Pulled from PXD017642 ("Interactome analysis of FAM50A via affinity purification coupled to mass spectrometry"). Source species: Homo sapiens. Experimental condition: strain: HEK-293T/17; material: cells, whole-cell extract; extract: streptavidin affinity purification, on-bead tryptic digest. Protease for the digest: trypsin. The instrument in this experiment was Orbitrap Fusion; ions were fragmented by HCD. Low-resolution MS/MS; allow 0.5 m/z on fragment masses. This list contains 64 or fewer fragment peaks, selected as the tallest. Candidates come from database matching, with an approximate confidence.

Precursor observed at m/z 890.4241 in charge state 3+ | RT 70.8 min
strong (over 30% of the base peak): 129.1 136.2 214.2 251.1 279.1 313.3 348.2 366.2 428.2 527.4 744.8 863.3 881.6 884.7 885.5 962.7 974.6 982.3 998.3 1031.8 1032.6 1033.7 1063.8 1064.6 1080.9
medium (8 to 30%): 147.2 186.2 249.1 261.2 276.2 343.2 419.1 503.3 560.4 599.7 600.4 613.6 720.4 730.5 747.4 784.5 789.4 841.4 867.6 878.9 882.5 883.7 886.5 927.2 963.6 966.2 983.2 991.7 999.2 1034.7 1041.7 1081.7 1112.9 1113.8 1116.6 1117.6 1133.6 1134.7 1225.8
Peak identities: 147.2 = y1 +K, 261.2 = y2 +N, 503.3 = y4 +EI, 927.2 = y16²⁺, 998.3 = y18²⁺ +AA, 1063.8 = y19²⁺ +M, 1112.9 = y20²⁺ +V, 841.4 = b16²⁺, 129.1 = y1-H2O, 789.4 = a8, 962.7 = y17²⁺ or b18²⁺, 884.7 = p-H2O³⁺
Call: QSTQVMAASM[Oxidation]SAFDPLKNQDEINK (40%)
Observed mass: 2668.250 Da